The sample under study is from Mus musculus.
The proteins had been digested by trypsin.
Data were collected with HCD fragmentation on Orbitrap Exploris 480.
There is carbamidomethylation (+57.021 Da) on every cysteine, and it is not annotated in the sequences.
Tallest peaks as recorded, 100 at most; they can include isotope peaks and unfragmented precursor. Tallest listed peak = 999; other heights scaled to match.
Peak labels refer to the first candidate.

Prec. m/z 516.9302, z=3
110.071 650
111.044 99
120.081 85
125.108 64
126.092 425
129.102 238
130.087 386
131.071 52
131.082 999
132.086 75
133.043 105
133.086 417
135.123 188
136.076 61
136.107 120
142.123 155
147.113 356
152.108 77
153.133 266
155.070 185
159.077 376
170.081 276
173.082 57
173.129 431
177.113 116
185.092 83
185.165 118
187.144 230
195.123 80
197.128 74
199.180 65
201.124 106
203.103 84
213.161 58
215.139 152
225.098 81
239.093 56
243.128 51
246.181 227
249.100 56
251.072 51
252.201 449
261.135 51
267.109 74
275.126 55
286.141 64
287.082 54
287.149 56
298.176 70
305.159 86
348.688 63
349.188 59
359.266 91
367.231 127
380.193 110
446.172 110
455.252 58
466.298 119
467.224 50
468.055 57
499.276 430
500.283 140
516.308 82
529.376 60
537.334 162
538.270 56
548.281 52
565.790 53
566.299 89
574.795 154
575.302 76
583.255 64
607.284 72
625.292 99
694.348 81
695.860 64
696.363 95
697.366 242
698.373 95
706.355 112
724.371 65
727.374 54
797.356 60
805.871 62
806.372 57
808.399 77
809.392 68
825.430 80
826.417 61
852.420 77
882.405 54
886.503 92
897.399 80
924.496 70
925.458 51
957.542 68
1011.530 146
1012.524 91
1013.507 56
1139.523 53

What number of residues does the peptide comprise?
14 residues long.

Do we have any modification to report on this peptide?
Yes, it has a heavy SILAC label on K14.

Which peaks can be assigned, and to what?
[(110.071, "imm. H"), (131.082, "a2"), (132.086, "a2 M+1"), (133.043, "imm. C(cam)"), (135.123, "y1-18"), (136.107, "y1-17"), (153.133, "y1"), (159.077, "b2"), (252.201, "y2"), (286.141, "int AVD"), (367.231, "y3"), (380.193, "int LEH"), (446.172, "int CAVD"), (466.298, "y4"), (467.224, "int LEHS"), (537.334, "y5"), (538.270, "b5"), (565.790, "y10-18^2"), (574.795, "y10^2"), (575.302, "y10^2 M+1"), (607.284, "b6-18"), (625.292, "b6"), (695.860, "y12^2"), (696.363, "y12^2 M+1"), (697.366, "y6"), (698.373, "y6 M+1"), (706.355, "b7-18"), (724.371, "b7"), (808.399, "y7-17"), (825.430, "y7"), (852.420, "b8"), (924.496, "y8"), (1011.530, "y9")]

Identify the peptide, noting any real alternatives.
SALEHSVQCAVDVK(+6)
Estimated confidence: very high
Alternative assignments: n/a

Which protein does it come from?
Catalase (Cat, P24270), residues 417 to 430.

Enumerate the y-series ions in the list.
y1, y2, y3, y4, y5, y6, y7, y8, y9, y10 and y12.

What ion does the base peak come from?
The ion a2 gives the peak at m/z 131.082; it corresponds to the first 2 residues (SA), charge 1+, minus CO.

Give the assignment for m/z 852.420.
At m/z 852.420 the ion is b8, which denotes the first 8 residues (SALEHSVQ), charge 1+.